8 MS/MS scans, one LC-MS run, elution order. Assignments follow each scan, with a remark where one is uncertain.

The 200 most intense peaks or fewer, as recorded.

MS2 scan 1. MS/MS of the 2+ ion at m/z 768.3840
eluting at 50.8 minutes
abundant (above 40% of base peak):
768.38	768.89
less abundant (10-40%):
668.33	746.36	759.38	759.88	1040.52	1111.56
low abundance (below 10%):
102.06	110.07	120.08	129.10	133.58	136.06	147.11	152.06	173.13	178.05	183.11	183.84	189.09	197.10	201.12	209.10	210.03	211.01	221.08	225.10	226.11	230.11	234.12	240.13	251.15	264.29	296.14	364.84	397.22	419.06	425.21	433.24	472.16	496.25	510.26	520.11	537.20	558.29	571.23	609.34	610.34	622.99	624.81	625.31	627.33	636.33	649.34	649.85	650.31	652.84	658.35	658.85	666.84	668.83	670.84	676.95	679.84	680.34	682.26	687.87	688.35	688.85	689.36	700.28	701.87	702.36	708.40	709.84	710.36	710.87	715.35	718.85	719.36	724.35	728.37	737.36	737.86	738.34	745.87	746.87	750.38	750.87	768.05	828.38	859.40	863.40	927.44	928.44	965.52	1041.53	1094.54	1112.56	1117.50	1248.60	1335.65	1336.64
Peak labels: none
Proposed sequence: not identified

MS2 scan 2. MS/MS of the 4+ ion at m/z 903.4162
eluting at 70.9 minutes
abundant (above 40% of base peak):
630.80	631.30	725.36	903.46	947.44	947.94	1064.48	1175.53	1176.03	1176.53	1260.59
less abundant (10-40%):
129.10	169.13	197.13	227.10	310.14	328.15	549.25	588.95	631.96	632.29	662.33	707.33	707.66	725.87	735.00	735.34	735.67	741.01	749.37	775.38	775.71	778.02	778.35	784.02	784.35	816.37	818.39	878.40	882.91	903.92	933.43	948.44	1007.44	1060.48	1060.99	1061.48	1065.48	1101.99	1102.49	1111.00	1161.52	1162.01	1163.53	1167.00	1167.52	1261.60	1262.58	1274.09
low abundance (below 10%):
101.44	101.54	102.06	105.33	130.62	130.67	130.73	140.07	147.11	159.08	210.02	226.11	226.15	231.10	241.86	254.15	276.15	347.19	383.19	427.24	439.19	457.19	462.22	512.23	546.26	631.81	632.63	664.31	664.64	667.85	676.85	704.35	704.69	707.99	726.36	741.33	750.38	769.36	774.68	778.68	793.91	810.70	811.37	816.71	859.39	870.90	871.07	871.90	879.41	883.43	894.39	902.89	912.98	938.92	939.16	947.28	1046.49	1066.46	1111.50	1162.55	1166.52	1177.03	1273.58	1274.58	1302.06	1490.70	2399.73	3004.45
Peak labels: 147.11 (y_1 +K) | 276.15 (y_2 +E) | 347.19 (y_3 +A) | 462.22 (y_4 +D) | 549.25 (y_5 +S) | 662.33 (y_6 +I) | 749.37 (y_7 +S) | 878.40 (y_8 +E) | 1007.44 (y_9 +E) | 1064.48 (y_10 +G) | 1163.53 (y_11 +V) | 1260.59 (y_12 +P) | 630.80 (y_12^2) | 1490.70 (y_14 +TE) | 667.85 (b_11^2) | 725.36 (b_12^2 +N[+0.9840]) | 818.39 (b_14^2 +GE) | 882.91 (b_15^2 +E) | 588.95 (b_15^3) | 947.44 (b_16^2 +E) | 631.96 (b_16^3) | 664.31 (b_17^3 +P) | 1060.48 (b_18^2 +E) | 707.33 (b_18^3) | 1111.00 (b_19^2 +T) | 741.01 (b_19^3) | 1175.53 (b_20^2 +E) | 784.02 (b_20^3) | 816.37 (b_21^3 +P) | 1273.58 (b_22^2 +V) | 129.10 (y_1-H2O) | 938.92 (b_16-NH3^2) | 1101.99 (b_19-H2O^2) | 1166.52 (b_20-H2O^2) | 1167.00 (b_20-NH3^2) | 169.13 (internal PV-CO) | 197.13 (internal PV) | 227.10 (internal EP) | 231.10 (internal ET) | 254.15 (internal PVG) | 310.14 (internal PET-H2O) | 328.15 (internal PET) | 383.19 (internal EPVG) | 457.19 (internal EPET) | 512.23 (internal PVGEE) | 102.06 (imm. E) | 631.30 (y_12^2 M+1) | 631.81 (y_12^2 M+2) | 632.29 (b_16^3 M+1) | 632.63 (b_16^3 M+2) | 664.64 (b_17^3 M+1) | 707.66 (b_18^3 M+1) | 707.99 (b_18^3 M+2) | 725.87 (b_12^2 M+1) | 750.38 (y_7 M+1) | 816.71 (b_21^3 M+1) | 879.41 (y_8 M+1) | 947.94 (b_16^2 M+1) | 948.44 (b_16^2 M+2) | 1060.99 (b_18^2 M+1) | 1061.48 (b_18^2 M+2) | 1065.48 (y_10 M+1) | 1102.49 (b_19-H2O^2 M+1) | 1111.50 (b_19^2 M+1) | 1176.03 (b_20^2 M+1) | 1176.53 (b_20^2 M+2) | 1177.03 (b_20^2 M+3) | 1261.60 (y_12 M+1) | 1274.09 (b_22^2 M+1) | 1274.58 (b_22^2 M+2)
Proposed sequence: LRERLQGEHSQN[+0.9840]GEEEPETEPVGEESISDAEK as its M+1 isotope (0.90)
Protein: RILP-like protein 1 (RILPL1, Q5EBL4)

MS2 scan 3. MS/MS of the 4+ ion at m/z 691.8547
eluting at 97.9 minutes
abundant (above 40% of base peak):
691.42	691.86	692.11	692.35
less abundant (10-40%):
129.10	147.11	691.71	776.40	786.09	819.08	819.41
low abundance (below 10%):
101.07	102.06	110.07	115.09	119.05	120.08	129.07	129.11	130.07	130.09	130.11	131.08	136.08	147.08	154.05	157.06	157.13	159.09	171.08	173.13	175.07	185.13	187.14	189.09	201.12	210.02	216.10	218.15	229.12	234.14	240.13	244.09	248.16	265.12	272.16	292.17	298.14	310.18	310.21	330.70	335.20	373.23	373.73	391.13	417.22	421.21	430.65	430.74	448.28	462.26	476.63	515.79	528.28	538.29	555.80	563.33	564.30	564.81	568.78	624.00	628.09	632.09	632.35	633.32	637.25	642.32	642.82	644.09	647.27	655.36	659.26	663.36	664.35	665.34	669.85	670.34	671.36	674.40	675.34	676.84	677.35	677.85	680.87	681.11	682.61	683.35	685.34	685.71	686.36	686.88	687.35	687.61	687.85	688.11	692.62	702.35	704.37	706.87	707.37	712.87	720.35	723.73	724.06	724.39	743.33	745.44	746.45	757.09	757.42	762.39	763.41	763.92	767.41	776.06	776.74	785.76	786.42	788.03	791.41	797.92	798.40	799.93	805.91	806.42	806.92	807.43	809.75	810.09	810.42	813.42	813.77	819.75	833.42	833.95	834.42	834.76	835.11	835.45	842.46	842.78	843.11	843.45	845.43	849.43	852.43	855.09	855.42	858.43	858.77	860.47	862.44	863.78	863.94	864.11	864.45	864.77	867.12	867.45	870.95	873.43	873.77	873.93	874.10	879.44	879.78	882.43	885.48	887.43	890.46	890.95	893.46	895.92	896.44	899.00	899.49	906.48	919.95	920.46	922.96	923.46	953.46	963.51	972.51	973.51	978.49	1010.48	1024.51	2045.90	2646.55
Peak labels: 147.11 (y_1 +K) | 248.16 (y_2 +T) | 335.20 (y_3 +S) | 448.28 (y_4 +L) | 745.44 (y_7 +PSL) | 373.23 (y_7^2) | 860.47 (y_8 +D) | 430.74 (y_8^2) | 842.46 (y_16^2) | 899.49 (y_18^2 +GG) | 723.73 (y_22^3) | 785.76 (y_24^3 +SV) | 863.78 (y_26^3 +SM[+15.9949]) | 669.85 (y_27^4 +S) | 175.07 (b_2 +SS) | 895.92 (b_19^2) | 129.10 (y_1-H2O) | 130.09 (y_1-NH3) | 159.09 (y_3-H2O^2) | 833.95 (y_16-NH3^2) | 157.06 (b_2-H2O) | 244.09 (b_3-H2O) | 391.13 (b_4-H2O) | 887.43 (b_19-NH3^2) | 147.08 (a_2) | 687.35 (p-NH3^4) | 216.10 (internal TGG) | 373.73 (y_7^2 M+1) | 687.61 (p-NH3^4 M+1) | 724.06 (y_22^3 M+1) | 746.45 (y_7 M+1) | 786.09 (y_24^3 M+1) | 786.42 (y_24^3 M+2)
Proposed sequence: SSSM[+15.9949]SVTGGRGGPRPVSSSIDPSLLSTK as its M+1 isotope (0.70); SSSMSVTGGRGGP[+15.9949]RPVSSSIDPSLLSTK as its M+1 isotope (0.10); SSSMSVTGGRGGPRP[+15.9949]VSSSIDPSLLSTK as its M+1 isotope (0.10)
Same sequence; the site is what is uncertain.
Protein: Neuron navigator 1 (NAV1, Q8NEY1)

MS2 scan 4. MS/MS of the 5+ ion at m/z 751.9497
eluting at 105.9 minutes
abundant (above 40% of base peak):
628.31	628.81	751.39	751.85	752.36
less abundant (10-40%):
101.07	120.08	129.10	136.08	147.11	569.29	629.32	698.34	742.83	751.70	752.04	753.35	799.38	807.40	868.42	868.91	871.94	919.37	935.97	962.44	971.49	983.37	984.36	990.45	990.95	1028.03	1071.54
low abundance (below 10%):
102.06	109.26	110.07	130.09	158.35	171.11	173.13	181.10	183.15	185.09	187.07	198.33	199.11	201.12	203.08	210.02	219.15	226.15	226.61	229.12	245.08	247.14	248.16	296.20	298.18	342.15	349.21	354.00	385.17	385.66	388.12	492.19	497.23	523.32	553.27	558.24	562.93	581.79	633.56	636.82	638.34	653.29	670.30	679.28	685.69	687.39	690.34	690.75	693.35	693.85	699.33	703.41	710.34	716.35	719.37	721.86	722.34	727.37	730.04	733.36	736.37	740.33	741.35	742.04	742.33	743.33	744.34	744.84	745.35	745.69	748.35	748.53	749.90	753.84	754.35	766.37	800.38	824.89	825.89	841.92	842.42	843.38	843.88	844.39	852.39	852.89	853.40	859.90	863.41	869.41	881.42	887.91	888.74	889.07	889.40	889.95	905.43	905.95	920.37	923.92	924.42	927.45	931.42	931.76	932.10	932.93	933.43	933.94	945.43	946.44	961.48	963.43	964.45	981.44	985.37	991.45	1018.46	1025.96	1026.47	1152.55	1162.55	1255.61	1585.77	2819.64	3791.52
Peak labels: 147.11 (y_1 +K) | 248.16 (y_2 +T) | 349.21 (y_3 +T) | 569.29 (y_5 +GY) | 698.34 (y_6 +E) | 799.38 (y_7 +T) | 962.44 (y_8 +Y) | 824.89 (y_14^2) | 868.42 (y_15^2 +S) | 932.93 (y_16^2 +E) | 990.45 (y_17^2 +D) | 1025.96 (y_18^2 +A) | 983.37 (b_8) | 492.19 (b_8^2) | 653.29 (b_11^2 +PKP) | 852.39 (b_15^2) | 887.91 (b_16^2 +A) | 945.43 (b_17^2 +D) | 888.74 (b_24^3) | 931.42 (b_25^3 +Q) | 129.10 (y_1-H2O) | 130.09 (y_1-NH3) | 859.90 (y_15-NH3^2) | 923.92 (y_16-H2O^2) | 981.44 (y_17-H2O^2) | 245.08 (b_2-H2O) | 919.37 (b_8-CH4SO) | 744.84 (b_13-NH3^2) | 843.38 (b_15-H2O^2) | 298.18 (internal PLS) | 385.17 (internal PTAD) | 523.32 (internal PKPLS) | 101.07 (imm. Q) | 102.06 (imm. E) | 120.08 (imm. F) | 136.08 (imm. Y) | 800.38 (y_7 M+1) | 843.88 (b_15-H2O^2 M+1) | 844.39 (b_15-H2O^2 M+2) | 852.89 (b_15^2 M+1) | 853.40 (b_15^2 M+2) | 868.91 (y_15^2 M+1) | 869.41 (y_15^2 M+2) | 889.07 (b_24^3 M+1) | 889.40 (b_24^3 M+2) | 920.37 (b_8-CH4SO M+1) | 924.42 (y_16-H2O^2 M+1) | 931.76 (b_25^3 M+1) | 932.10 (b_25^3 M+2) | 933.43 (y_16^2 M+1) | 933.94 (y_16^2 M+2) | 990.95 (y_17^2 M+1) | 991.45 (y_17^2 M+2)
Proposed sequence: MMQRSM[+15.9949]SDPKPLSPTADESSRAPFQYTEGYTTK as its M+2 isotope (0.40); M[+15.9949]MQRSMSDPKPLSPTADESSRAPFQYTEGYTTK as its M+2 isotope (0.30); MM[+15.9949]QRSMSDPKPLSPTADESSRAPFQYTEGYTTK as its M+2 isotope (0.20)
Same sequence; the site is what is uncertain.
Protein: Protein piccolo (PCLO, Q9Y6V0)

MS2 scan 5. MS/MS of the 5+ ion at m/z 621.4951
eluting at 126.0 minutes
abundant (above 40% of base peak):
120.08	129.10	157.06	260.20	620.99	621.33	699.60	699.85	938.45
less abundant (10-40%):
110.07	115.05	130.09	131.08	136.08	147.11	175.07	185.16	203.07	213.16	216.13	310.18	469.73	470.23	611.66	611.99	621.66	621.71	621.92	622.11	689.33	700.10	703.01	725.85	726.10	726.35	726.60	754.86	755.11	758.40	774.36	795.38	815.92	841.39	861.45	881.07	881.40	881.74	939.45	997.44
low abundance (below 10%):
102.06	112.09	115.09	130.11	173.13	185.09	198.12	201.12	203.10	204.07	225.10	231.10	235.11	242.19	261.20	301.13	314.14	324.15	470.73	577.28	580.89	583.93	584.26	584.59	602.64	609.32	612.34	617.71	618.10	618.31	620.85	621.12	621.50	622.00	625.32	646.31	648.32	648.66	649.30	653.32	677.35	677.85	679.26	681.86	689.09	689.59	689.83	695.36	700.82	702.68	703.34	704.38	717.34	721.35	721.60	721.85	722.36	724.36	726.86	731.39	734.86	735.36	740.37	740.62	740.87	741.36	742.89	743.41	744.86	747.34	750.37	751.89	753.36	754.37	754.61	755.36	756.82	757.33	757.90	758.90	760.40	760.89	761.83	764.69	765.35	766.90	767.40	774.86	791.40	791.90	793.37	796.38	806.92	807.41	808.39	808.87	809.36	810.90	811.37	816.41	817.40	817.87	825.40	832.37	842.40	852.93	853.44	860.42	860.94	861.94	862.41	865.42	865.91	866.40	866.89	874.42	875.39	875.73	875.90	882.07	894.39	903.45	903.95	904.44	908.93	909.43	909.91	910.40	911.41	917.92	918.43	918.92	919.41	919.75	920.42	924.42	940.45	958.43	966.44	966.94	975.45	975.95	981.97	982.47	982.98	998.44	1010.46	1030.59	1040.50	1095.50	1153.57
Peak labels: 147.11 (y_1 +K) | 260.20 (y_2 +L) | 625.32 (y_5 +YSD) | 754.37 (y_6 +E) | 841.39 (y_7 +S) | 938.45 (y_8 +P) | 469.73 (y_8^2) | 1153.57 (y_10 +SK) | 677.35 (y_12^2 +SL) | 734.86 (y_13^2 +D) | 791.40 (y_14^2 +L) | 903.45 (y_16^2 +SH) | 602.64 (y_16^3) | 648.32 (y_17^3 +H) | 702.68 (y_18^3 +Y) | 764.69 (y_20^3 +AD) | 918.43 (y_24^3) | 580.89 (y_25^5 +F) | 203.07 (b_2 +SD) | 577.28 (b_5 +FAR) | 811.37 (b_7 +FS) | 997.44 (b_9 +AD) | 817.87 (b_14^2) | 875.39 (b_15^2 +D) | 583.93 (b_15^3) | 975.45 (b_17^2 +SL) | 881.07 (b_23^3) | 129.10 (y_1-H2O) | 130.09 (y_1-NH3) | 242.19 (y_2-H2O) | 725.85 (y_13-H2O^2) | 726.35 (y_13-NH3^2) | 793.37 (b_7-H2O) | 808.87 (b_14-H2O^2) | 809.36 (b_14-NH3^2) | 909.91 (b_16-H2O^2) | 910.40 (b_16-NH3^2) | 966.44 (b_17-H2O^2) | 1010.46 (b_18-NH3^2) | 175.07 (a_2) | 173.13 (internal SL-CO) | 185.09 (internal PS) | 198.12 (internal SK-H2O) | 201.12 (internal SL) | 216.13 (internal SK) | 225.10 (internal HS) | 235.11 (internal FS) | 301.13 (internal YH) | 314.14 (internal PSE) | 679.26 (internal PSEYSD) | 102.06 (imm. E) | 110.07 (imm. H) | 112.09 (imm. R-NH3) | 120.08 (imm. F) | 136.08 (imm. Y) | 130.11 (y_1-H2O M+1) | 204.07 (b_2 M+1) | 261.20 (y_2 M+1) | 470.23 (y_8^2 M+1) | 470.73 (y_8^2 M+2) | 584.26 (b_15^3 M+1) | 584.59 (b_15^3 M+2) | 677.85 (y_12^2 M+1) | 703.01 (y_18^3 M+1) | 703.34 (y_18^3 M+2) | 791.90 (y_14^2 M+1) | 842.40 (y_7 M+1) | 875.90 (b_15^2 M+1) | 881.40 (b_23^3 M+1) | 881.74 (b_23^3 M+2) | 903.95 (y_16^2 M+1) | 939.45 (y_8 M+1) | 940.45 (y_8 M+2) | 966.94 (b_17-H2O^2 M+1) | 975.95 (b_17^2 M+1) | 998.44 (b_9 M+1)
Proposed sequence: SDFARFSADYHSHLDSLSKPSEYSDLK as its M+1 isotope (0.99)
Protein: Serine/threonine-protein kinase PAK 5 (PAK5, Q9P286)

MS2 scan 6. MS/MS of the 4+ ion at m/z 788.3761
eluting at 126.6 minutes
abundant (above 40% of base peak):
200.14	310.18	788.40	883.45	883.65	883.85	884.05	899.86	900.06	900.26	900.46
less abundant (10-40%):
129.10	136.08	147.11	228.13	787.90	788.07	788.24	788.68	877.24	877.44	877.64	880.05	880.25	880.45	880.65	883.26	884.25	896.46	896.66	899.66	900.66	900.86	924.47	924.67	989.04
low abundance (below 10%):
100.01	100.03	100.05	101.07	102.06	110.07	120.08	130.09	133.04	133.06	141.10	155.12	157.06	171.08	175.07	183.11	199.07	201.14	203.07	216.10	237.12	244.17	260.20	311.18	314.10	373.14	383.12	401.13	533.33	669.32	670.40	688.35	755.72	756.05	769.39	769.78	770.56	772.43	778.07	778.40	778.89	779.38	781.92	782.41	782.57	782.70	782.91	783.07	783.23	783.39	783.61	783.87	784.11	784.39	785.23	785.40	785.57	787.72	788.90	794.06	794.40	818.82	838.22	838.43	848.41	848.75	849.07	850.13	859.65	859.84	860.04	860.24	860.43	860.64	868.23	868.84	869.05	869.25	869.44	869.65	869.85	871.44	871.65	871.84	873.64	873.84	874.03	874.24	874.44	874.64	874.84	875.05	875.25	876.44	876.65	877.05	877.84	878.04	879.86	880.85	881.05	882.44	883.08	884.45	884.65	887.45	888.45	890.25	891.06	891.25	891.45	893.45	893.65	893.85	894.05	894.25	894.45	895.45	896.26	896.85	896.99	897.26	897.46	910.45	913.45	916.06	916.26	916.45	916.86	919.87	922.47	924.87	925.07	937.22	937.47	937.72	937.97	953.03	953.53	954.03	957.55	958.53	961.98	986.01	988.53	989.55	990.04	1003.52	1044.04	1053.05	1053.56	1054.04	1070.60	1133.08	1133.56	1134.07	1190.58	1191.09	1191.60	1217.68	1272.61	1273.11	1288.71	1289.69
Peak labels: 147.11 (y_1 +K) | 260.20 (y_2 +L) | 533.33 (y_5 +SSV) | 670.40 (y_6 +H) | 957.55 (y_9 +SSI) | 1217.68 (y_11 +FL) | 1288.71 (y_12 +A) | 781.92 (y_14^2 +HH) | 896.46 (y_16^2 +TQ) | 953.03 (y_17^2 +I) | 988.53 (y_18^2 +A) | 1053.05 (y_19^2 +E) | 1133.08 (y_20^2 +C[+57.0215]) | 755.72 (y_20^3) | 1190.58 (y_21^2 +D) | 794.06 (y_21^3) | 848.41 (y_22^3 +Y) | 216.10 (b_2 +QS) | 129.10 (y_1-H2O) | 130.09 (y_1-NH3) | 1044.04 (y_19-H2O^2) | 199.07 (b_2-NH3) | 314.10 (b_3-NH3) | 401.13 (b_4-NH3) | 101.07 (a_1) | 783.61 (p-NH3^4) | 102.06 (imm. E) | 110.07 (imm. H) | 120.08 (imm. F) | 133.04 (imm. C(cam)) | 136.08 (imm. Y) | 756.05 (y_20^3 M+1) | 794.40 (y_21^3 M+1) | 848.75 (y_22^3 M+1) | 953.53 (y_17^2 M+1) | 954.03 (y_17^2 M+2) | 989.04 (y_18^2 M+1) | 989.55 (y_18^2 M+2) | 990.04 (y_18^2 M+3) | 1053.56 (y_19^2 M+1) | 1191.09 (y_21^2 M+1) | 1191.60 (y_21^2 M+2)
Proposed sequence: QSDSSTYDC[+57.0215]EAITQHHAFLSSIHSSVLK as its M+2 isotope (0.75)

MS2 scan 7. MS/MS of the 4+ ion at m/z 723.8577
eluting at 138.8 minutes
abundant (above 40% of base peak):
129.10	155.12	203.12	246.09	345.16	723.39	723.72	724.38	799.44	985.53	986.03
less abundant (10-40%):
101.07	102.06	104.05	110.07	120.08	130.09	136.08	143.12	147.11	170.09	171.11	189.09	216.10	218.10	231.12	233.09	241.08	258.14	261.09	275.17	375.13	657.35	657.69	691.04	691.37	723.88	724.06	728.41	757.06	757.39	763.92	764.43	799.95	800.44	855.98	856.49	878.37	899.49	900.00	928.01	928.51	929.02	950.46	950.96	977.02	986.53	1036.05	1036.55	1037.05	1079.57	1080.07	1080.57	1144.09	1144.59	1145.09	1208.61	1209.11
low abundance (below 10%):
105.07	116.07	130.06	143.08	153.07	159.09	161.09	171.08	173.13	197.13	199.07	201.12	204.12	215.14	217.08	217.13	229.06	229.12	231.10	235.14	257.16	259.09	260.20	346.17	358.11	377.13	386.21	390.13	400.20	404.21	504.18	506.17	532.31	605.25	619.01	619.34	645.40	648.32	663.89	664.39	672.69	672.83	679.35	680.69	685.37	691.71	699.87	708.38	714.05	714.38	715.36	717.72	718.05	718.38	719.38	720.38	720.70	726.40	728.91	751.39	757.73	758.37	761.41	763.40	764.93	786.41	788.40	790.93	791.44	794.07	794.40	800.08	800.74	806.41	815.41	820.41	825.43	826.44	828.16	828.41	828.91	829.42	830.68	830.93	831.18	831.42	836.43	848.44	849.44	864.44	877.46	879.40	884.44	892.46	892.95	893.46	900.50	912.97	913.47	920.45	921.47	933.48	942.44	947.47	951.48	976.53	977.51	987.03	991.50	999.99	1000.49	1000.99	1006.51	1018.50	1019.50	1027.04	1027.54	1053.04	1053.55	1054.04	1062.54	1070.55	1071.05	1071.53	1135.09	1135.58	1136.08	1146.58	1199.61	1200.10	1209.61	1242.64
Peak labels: 147.11 (y_1 +K) | 275.17 (y_2 +Q) | 404.21 (y_3 +E) | 532.31 (y_4 +K) | 645.40 (y_5 +L) | 728.41 (y_11^2) | 763.92 (y_12^2 +A) | 799.44 (y_13^2 +A) | 855.98 (y_14^2 +L) | 928.01 (y_16^2 +GS) | 619.01 (y_16^3) | 985.53 (y_17^2 +N[+0.9840]) | 657.35 (y_17^3) | 1036.05 (y_18^2 +T) | 691.04 (y_18^3) | 1079.57 (y_19^2 +S) | 1144.09 (y_20^2 +E) | 1208.61 (y_21^2 +E) | 231.12 (b_2 +VM) | 345.16 (b_3 +N) | 605.25 (b_5 +ME) | 129.10 (y_1-H2O) | 130.09 (y_1-NH3) | 257.16 (y_2-H2O) | 258.14 (y_2-NH3) | 386.21 (y_3-H2O) | 790.93 (y_13-NH3^2) | 976.53 (y_17-H2O^2) | 977.02 (y_17-NH3^2) | 1027.04 (y_18-H2O^2) | 1070.55 (y_19-H2O^2) | 1135.09 (y_20-H2O^2) | 1199.61 (y_21-H2O^2) | 203.12 (a_2) | 143.08 (internal AA) | 161.09 (internal ST-CO) | 171.08 (internal ST-H2O) | 173.13 (internal SL-CO) | 189.09 (internal ST) | 199.07 (internal ES-H2O) | 201.12 (internal SL) | 217.08 (internal ES) | 218.10 (internal MN-CO) | 231.10 (internal EE-CO) | 233.09 (internal ME-CO) | 241.08 (internal EE-H2O) | 246.09 (internal MN) | 259.09 (internal EE) | 261.09 (internal ME) | 375.13 (internal NME) | 377.13 (internal MNM) | 390.13 (internal MEE) | 504.18 (internal NMEE) | 506.17 (internal MNME) | 101.07 (imm. Q) | 102.06 (imm. E) | 104.05 (imm. M) | 110.07 (imm. H) | 120.08 (imm. F) | 204.12 (a_2 M+1) | 619.34 (y_16^3 M+1) | 657.69 (y_17^3 M+1) | 691.37 (y_18^3 M+1) | 691.71 (y_18^3 M+2) | 728.91 (y_11^2 M+1) | 764.43 (y_12^2 M+1) | 764.93 (y_12^2 M+2) | 791.44 (y_13-NH3^2 M+1) | 799.95 (y_13^2 M+1) | 800.44 (y_13^2 M+2) | 856.49 (y_14^2 M+1) | 928.51 (y_16^2 M+1) | 929.02 (y_16^2 M+2) | 977.51 (y_17-NH3^2 M+1) | 986.03 (y_17^2 M+1) | 986.53 (y_17^2 M+2) | 987.03 (y_17^2 M+3) | 1027.54 (y_18-H2O^2 M+1) | 1036.55 (y_18^2 M+1) | 1037.05 (y_18^2 M+2) | 1071.05 (y_19-H2O^2 M+1) | 1080.07 (y_19^2 M+1) | 1080.57 (y_19^2 M+2) | 1135.58 (y_20-H2O^2 M+1) | 1144.59 (y_20^2 M+1) | 1145.09 (y_20^2 M+2) | 1200.10 (y_21-H2O^2 M+1) | 1209.11 (y_21^2 M+1) | 1209.61 (y_21^2 M+2)
Proposed sequence: VMNMEESTN[+0.9840]GSLAAEFRHLQLKEQK as its M+1 isotope (0.90)
Protein: Signal transducer and activator of transcription 1-alpha/beta (STAT1, P42224)

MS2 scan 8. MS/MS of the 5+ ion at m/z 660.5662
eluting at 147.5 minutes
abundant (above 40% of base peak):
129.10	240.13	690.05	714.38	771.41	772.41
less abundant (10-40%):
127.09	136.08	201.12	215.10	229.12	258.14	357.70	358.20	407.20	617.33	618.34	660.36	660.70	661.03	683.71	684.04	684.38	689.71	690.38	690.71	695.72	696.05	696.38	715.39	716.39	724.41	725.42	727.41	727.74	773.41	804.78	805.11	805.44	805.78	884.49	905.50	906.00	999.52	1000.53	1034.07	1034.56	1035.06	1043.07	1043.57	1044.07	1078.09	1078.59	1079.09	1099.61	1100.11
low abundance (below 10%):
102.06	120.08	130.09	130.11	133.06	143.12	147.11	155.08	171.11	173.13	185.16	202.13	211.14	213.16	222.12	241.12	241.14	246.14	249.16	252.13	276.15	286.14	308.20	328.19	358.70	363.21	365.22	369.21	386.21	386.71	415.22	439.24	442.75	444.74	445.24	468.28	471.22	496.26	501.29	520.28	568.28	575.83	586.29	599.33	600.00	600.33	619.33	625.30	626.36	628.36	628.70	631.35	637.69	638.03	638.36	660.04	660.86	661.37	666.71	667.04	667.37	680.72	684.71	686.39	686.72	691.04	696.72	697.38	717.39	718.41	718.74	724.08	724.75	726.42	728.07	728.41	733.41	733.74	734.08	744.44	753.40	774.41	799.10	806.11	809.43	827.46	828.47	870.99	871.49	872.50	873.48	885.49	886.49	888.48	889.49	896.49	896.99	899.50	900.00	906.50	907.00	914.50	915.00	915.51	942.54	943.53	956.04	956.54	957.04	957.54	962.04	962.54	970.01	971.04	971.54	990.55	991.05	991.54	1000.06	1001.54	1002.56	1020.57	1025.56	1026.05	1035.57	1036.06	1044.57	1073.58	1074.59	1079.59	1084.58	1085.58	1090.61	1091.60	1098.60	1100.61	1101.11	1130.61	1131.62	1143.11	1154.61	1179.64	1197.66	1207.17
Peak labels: 147.11 (y_1 +K) | 276.15 (y_2 +E) | 407.20 (y_3 +M) | 520.28 (y_4 +L) | 617.33 (y_5 +P) | 714.38 (y_6 +P) | 357.70 (y_6^2) | 771.41 (y_7 +G) | 386.21 (y_7^2) | 884.49 (y_8 +L) | 442.75 (y_8^2) | 999.52 (y_9 +D) | 1098.60 (y_10 +V) | 258.14 (b_2 +KE) | 626.36 (b_6) | 725.42 (b_7 +V) | 363.21 (b_7^2) | 888.48 (b_8 +Y) | 444.74 (b_8^2) | 501.29 (b_9^2 +I) | 1130.61 (b_10 +E) | 870.99 (b_16^2) | 899.50 (b_17^2 +G) | 600.00 (b_17^3) | 956.04 (b_18^2 +L) | 637.69 (b_18^3) | 666.71 (b_19^3 +S) | 1043.07 (b_20^2 +S) | 695.72 (b_20^3) | 1099.61 (b_21^2 +L) | 733.41 (b_21^3) | 804.78 (b_23^3 +VD) | 129.10 (y_1-H2O) | 130.09 (y_1-NH3) | 252.13 (y_4-NH3^2) | 599.33 (y_5-H2O) | 753.40 (y_7-H2O) | 240.13 (b_2-H2O) | 241.12 (b_2-NH3) | 990.55 (b_19-H2O^2) | 1034.07 (b_20-H2O^2) | 1090.61 (b_21-H2O^2) | 1197.66 (b_23-H2O^2) | 127.09 (internal PG-CO) | 143.12 (internal GL-CO) | 155.08 (internal PG) | 171.11 (internal GL) | 173.13 (internal LS-CO) | 185.16 (internal LV-CO) | 201.12 (internal LS) | 211.14 (internal PL) | 213.16 (internal LV) | 215.10 (internal VD) | 229.12 (internal DL) | 286.14 (internal DLG) | 308.20 (internal PPL) | 328.19 (internal LVD) | 365.22 (internal LGPP) | 369.21 (internal PGTL) | 415.22 (internal SLVD) | 439.24 (internal PPLM) | 468.28 (internal IEKP) | 471.22 (internal PLME) | 568.28 (internal PPLME) | 631.35 (internal PGTLVY) | 102.06 (imm. E) | 136.08 (imm. Y) | 130.11 (y_1-H2O M+1) | 202.13 (internal LS M+1) | 241.14 (b_2-H2O M+1) | 358.20 (y_6^2 M+1) | 358.70 (y_6^2 M+2) | 386.71 (y_7^2 M+1) | 445.24 (b_8^2 M+1) | 600.33 (b_17^3 M+1) | 618.34 (y_5 M+1) | 638.03 (b_18^3 M+1) | 638.36 (b_18^3 M+2) | 667.04 (b_19^3 M+1) | 667.37 (b_19^3 M+2) | 696.05 (b_20^3 M+1) | 696.38 (b_20^3 M+2) | 696.72 (b_20^3 M+3) | 715.39 (y_6 M+1) | 716.39 (y_6 M+2) | 717.39 (y_6 M+3) | 726.42 (b_7 M+1) | 733.74 (b_21^3 M+1) | 734.08 (b_21^3 M+2) | 772.41 (y_7 M+1) | 773.41 (y_7 M+2) | 774.41 (y_7 M+3) | 805.11 (b_23^3 M+1) | 805.44 (b_23^3 M+2) | 805.78 (b_23^3 M+3) | 871.49 (b_16^2 M+1) | 885.49 (y_8 M+1) | 886.49 (y_8 M+2) | 889.49 (b_8 M+1) | 900.00 (b_17^2 M+1) | 956.54 (b_18^2 M+1) | 957.04 (b_18^2 M+2) | 957.54 (b_18^2 M+3) | 991.05 (b_19-H2O^2 M+1) | 1000.53 (y_9 M+1) | 1034.56 (b_20-H2O^2 M+1) | 1035.06 (b_20-H2O^2 M+2) | 1035.57 (b_20-H2O^2 M+3) | 1043.57 (b_20^2 M+1) | 1044.07 (b_20^2 M+2) | 1044.57 (b_20^2 M+3) | 1100.11 (b_21^2 M+1) | 1100.61 (b_21^2 M+2) | 1101.11 (b_21^2 M+3) | 1131.62 (b_10 M+1)
Proposed sequence: KEPGTLVYIEKPRSAAGLSSLVDLGPPLMEK as its M+3 isotope (0.99)
Protein: Sickle tail protein homolog (KIAA1217, Q5T5P2)

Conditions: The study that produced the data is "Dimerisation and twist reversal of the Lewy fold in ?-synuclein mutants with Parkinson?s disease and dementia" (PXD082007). The sample was taken from Homo sapiens. Experimental condition: material: brain; extract: sarkosyl-insoluble fraction; clinical group: Parkinson's disease; method: label-free LC-MS/MS, Q Exactive Plus. For digestion, trypsin was used. MS2 fragmentation method: HCD.